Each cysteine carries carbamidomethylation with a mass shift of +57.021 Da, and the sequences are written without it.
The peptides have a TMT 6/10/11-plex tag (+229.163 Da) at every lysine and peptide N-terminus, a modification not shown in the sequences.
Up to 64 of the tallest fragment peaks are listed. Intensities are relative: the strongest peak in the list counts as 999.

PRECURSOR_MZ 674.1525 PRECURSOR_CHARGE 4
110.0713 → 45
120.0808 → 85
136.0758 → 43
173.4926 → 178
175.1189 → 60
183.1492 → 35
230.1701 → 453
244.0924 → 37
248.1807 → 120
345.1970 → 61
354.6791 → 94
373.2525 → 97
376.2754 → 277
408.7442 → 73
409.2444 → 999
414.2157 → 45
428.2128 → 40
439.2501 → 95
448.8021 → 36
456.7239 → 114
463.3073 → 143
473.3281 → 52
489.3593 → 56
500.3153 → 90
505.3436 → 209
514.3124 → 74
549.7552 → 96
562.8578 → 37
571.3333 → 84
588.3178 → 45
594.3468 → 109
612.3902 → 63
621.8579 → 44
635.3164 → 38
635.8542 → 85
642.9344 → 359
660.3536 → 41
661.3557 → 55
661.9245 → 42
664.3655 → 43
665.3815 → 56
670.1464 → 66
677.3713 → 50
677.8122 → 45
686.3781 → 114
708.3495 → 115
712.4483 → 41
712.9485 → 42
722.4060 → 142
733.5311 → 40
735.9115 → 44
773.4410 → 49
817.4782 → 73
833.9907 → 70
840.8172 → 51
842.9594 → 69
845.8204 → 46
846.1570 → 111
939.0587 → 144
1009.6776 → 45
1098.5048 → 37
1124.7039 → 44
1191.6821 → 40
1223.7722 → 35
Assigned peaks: 136.0758 (imm Y), 230.1701 (cleaved tag), 376.2754 (y1), 448.8021 (y3^2+), 505.3436 (y4^2+), 562.8578 (y5^2+), 612.3902 (y6^2+), 661.9245 (y7^2+), 677.3713 (b8-NH3^2+), 712.4483 (y8^2+), 712.9485 (y8^2+ isotope), 733.5311 (y2), 833.9907 (y10^2+), 939.0587 (y12^2+), 1009.6776 (y4), 1124.7039 (y5), 1223.7722 (y6)
Rank 1: NKDPLNETVVDLYKK at M+1
Reliability: 90%
PTMs: only the fixed ones

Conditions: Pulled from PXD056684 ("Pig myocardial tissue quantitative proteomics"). This one is from Sus scrofa domesticus. Experimental condition: strain: Large White; material: myocardial tissue. Proteolysis: trypsin. Fragment spectra were generated by HCD and measured on Orbitrap Fusion.